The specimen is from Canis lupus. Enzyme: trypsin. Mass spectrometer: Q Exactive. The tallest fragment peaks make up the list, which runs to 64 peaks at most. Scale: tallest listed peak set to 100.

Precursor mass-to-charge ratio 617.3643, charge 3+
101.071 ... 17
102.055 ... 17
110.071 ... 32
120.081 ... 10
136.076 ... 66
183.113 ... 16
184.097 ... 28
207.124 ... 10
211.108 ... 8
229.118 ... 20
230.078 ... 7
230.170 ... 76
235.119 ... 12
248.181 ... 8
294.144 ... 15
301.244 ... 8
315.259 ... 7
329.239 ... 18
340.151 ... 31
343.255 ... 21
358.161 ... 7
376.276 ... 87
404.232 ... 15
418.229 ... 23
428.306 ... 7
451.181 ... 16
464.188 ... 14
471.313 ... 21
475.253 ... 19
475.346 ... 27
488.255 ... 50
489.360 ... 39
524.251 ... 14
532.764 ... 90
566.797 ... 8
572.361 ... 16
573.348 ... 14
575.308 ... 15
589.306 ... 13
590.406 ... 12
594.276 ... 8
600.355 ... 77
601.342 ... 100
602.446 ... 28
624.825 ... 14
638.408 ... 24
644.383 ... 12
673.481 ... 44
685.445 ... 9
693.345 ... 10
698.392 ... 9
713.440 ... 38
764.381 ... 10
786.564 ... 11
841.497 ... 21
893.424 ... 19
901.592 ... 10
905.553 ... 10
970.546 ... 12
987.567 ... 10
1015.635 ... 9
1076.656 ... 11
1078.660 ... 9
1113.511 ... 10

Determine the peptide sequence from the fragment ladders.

Precursor m/z 617.3643 at 3+ works out to 1849.071 Da neutral mass.

y series from the C-terminal end, starting value H2O + H+ (19.018):
y1 376.276: +357.258 = K(+229.16)
y2 489.360: +113.084 = L/I
y3 602.446: +113.086 = L/I
y4 673.481: +71.035 = A
y5 786.564: +113.083 = L/I
y6 901.592: +115.028 = D
y7 1015.635: +114.043 = N
Delta mass, final y ion to intact peptide (MH+): 834.44 = an open gap

From the N-terminus, the b series, with one proton (1.007) as its origin:
b2 488.255: +487.248 = a gap consistent with E + E, after taking off the terminal +229.16
b3 601.342: +113.087 = L/I
b4 698.392: +97.050 = P

From b 698.392, y 1015.635 and the neutral mass: 137.06 = H

So far the sequence reads (487.248 Da)LPHNDLALLK[+229.1629], with masses in place of the unread parts. Each L may be isoleucine.

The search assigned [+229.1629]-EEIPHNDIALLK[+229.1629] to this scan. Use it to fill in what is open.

[+229.1629]-EE accounts for the 487.248 gap (calc. 487.248).
Whole peptide: calculated 1849.071 Da, measured 1849.071.

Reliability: secure, 99%
Interpreted peaks:
mz,ion
376.276,y(1) +K[+229.1629]
489.360,y(2) +L
602.446,y(3) +L
673.481,y(4) +A
786.564,y(5) +I
901.592,y(6) +D
1015.635,y(7) +N
488.255,b(2) +[+229.1629]-EE
601.342,b(3) +I
698.392,b(4) +P
418.229,b(5)++ +H
475.253,b(6)++ +N
532.764,b(7)++ +D
589.306,b(8)++ +I
624.825,b(9)++ +A
524.251,b(7)-NH3++
573.348,a(3)
207.124,PH-CO internal
229.118,DI internal
230.078,ND internal
235.119,PH internal
464.188,PHND internal
102.055,immonium E
110.071,immonium H
230.170,cleaved tag